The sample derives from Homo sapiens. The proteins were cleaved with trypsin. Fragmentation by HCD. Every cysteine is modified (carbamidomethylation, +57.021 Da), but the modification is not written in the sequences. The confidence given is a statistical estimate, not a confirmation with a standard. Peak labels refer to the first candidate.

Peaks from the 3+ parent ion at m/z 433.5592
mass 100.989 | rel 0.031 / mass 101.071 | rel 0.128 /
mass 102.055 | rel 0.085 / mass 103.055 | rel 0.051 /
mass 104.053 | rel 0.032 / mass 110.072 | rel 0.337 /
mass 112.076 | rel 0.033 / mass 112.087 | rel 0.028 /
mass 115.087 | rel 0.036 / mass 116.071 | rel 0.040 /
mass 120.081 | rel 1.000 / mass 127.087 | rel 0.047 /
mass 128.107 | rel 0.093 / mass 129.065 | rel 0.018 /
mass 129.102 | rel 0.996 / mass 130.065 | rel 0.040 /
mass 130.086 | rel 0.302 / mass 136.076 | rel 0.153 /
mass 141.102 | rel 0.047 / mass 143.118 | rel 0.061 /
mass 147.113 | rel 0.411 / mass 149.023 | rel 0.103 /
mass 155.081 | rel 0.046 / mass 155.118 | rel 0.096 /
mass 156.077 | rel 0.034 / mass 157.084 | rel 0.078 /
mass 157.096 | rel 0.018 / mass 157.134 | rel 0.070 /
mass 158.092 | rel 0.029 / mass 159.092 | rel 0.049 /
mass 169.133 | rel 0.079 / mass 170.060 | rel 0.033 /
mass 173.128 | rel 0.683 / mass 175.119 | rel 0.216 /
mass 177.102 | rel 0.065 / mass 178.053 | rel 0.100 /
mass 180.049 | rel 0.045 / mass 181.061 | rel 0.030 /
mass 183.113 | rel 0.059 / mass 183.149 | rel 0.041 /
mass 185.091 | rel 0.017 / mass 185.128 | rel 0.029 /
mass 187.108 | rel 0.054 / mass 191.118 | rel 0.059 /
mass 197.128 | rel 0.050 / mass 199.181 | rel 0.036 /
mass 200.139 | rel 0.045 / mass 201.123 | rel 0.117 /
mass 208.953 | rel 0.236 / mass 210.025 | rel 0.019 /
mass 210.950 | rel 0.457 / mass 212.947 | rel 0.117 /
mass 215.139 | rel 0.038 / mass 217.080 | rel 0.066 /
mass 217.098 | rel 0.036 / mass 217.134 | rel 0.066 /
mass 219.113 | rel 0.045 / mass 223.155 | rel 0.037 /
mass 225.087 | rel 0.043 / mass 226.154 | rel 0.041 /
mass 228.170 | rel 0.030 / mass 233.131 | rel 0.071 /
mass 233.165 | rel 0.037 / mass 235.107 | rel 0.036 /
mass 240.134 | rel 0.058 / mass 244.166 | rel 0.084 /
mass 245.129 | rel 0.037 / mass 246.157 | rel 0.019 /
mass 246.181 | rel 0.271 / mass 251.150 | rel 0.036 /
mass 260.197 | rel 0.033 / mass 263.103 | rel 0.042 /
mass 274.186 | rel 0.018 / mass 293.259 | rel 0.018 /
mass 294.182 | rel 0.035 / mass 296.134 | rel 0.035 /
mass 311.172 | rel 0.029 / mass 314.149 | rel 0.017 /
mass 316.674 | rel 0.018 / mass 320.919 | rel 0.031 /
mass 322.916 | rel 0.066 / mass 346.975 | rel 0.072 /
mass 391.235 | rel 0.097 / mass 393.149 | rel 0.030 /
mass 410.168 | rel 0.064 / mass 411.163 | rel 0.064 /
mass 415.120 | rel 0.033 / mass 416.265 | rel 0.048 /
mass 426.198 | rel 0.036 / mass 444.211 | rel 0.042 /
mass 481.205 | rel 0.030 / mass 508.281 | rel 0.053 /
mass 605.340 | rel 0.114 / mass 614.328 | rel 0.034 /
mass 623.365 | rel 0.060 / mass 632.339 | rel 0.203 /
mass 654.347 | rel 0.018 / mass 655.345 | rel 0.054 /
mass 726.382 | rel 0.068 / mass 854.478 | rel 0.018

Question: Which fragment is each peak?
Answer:
147.113 → y1
246.181 → y2
508.281 → y4
655.345 → y5
726.382 → y6
854.478 → y7
201.123 → b2
129.102 → y1-H2O
130.086 → y1-NH3
228.170 → y2-H2O
183.113 → b2-H2O
314.149 → b6-NH3^2+
173.128 → a2
410.168 → internal-FFD
444.211 → internal-DEKA
481.205 → internal-AFFD
102.055 → immonium E
120.081 → immonium F

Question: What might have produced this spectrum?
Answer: {"TVDEKAFFDVK": "99%"}

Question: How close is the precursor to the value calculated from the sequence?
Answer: Calculation gives m/z 433.5591, hence an error of +0.3 ppm.